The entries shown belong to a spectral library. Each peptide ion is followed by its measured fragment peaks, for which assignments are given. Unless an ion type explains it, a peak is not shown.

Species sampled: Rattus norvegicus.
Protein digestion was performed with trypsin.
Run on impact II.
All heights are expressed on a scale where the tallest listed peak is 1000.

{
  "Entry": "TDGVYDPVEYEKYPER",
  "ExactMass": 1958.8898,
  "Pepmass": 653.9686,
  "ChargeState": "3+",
  "msms": [[794.358, 1000, "y12 2+"], [1309.638, 929, "y10"], [274.101, 898, "b3"], [217.082, 720, "b2"], [345.174, 597, "a4"], [401.213, 543, "y3"], [373.166, 454, "b4"], [189.085, 386, "a2"], [1743.836, 357, "y14"], [712.844, 296, "y11 2+"], [984.468, 285, "y7"], [651.254, 252, "b6"], [821.404, 247, "y6"], [692.376, 205, "y5"], [197.125, 180, "PV internal"], [492.737, 160, "y7 2+"], [279.096, 150, "YD internal"], [929.904, 134, "y15 2+"]]
}
Confidence: near certain